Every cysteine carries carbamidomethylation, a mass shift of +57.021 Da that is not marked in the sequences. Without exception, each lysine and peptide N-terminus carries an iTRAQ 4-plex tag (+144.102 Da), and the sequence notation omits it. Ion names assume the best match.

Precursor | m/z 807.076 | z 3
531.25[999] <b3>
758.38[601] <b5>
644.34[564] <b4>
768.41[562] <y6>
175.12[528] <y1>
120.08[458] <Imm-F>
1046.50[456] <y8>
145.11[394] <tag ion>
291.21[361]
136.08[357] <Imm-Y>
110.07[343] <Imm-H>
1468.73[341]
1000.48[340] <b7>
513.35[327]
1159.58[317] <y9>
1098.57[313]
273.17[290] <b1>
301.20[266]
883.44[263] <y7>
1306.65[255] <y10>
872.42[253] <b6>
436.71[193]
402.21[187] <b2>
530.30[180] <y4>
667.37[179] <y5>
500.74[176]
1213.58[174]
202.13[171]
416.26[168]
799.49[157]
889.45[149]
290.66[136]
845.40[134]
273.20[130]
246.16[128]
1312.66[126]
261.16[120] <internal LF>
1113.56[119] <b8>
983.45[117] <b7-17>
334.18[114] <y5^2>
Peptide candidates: {"QEELNNQLFLYDTHQNLR": "very high, 99%"}
Modified residues: only the fixed ones; Elemental formula: C103[13C]3H163N30[15N]O34; Explained intensity: 70%; Cleavages seen: 15 of 17; Precursor neutral mass: 2418.206 Da

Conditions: The biological material was derived from Mus musculus. Experimental condition: material: sperm; itraq mix: Cmtm4 knockout and wild type. Digestion: trypsin. Source instrument: Q Exactive.